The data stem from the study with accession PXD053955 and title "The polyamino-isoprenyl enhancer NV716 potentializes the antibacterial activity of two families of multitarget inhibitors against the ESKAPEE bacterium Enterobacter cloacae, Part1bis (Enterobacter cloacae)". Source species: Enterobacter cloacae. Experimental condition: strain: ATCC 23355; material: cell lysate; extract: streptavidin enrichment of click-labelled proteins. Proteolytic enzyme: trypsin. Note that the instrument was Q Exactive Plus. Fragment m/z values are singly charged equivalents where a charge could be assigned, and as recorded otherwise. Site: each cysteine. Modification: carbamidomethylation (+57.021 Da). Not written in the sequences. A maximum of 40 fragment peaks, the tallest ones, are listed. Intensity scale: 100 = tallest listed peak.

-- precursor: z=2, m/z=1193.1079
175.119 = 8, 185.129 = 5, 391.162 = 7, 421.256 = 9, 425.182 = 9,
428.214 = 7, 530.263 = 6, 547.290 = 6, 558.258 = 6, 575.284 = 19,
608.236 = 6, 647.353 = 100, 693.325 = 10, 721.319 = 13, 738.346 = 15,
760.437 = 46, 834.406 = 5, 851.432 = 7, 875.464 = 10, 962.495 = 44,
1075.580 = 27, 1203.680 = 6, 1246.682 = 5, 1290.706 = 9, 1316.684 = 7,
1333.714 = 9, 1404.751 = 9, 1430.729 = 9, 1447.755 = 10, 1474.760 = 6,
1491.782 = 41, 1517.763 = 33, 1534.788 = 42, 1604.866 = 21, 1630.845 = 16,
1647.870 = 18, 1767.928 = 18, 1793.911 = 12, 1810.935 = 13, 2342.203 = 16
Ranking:
1. AIENFYISNSK[+43.0058]ISDIPEFVR - very likely
Modifications: carbamylation on K11 | Chemical formula: C108H165N27O34 | Theoretical neutral mass: 2384.2012 Da | Precursor mass error: +0.0 ppm | Share of listed intensity explained: 78%
Ion assignments:
175.119 = 8 y1, 185.129 = 5 b2, 391.162 = 7 ENF internal, 421.256 = 9 y3, 425.182 = 9 NFY internal,
428.214 = 7 b4, 530.263 = 6 unassigned, 547.290 = 6 a5, 558.258 = 6 b5-NH3, 575.284 = 19 b5,
608.236 = 6 unassigned, 647.353 = 100 y5, 693.325 = 10 unassigned, 721.319 = 13 b6-NH3, 738.346 = 15 b6,
760.437 = 46 y6, 834.406 = 5 b7-NH3, 851.432 = 7 b7, 875.464 = 10 y7, 962.495 = 44 y8,
1075.580 = 27 y9, 1203.680 = 6 unassigned, 1246.682 = 5 y10, 1290.706 = 9 unassigned, 1316.684 = 7 y11-NH3,
1333.714 = 9 y11, 1404.751 = 9 unassigned, 1430.729 = 9 y12-NH3, 1447.755 = 10 y12, 1474.760 = 6 unassigned,
1491.782 = 41 unassigned, 1517.763 = 33 y13-NH3, 1534.788 = 42 y13, 1604.866 = 21 unassigned, 1630.845 = 16 y14-NH3,
1647.870 = 18 y14, 1767.928 = 18 unassigned, 1793.911 = 12 y15-NH3, 1810.935 = 13 y15, 2342.203 = 16 unassigned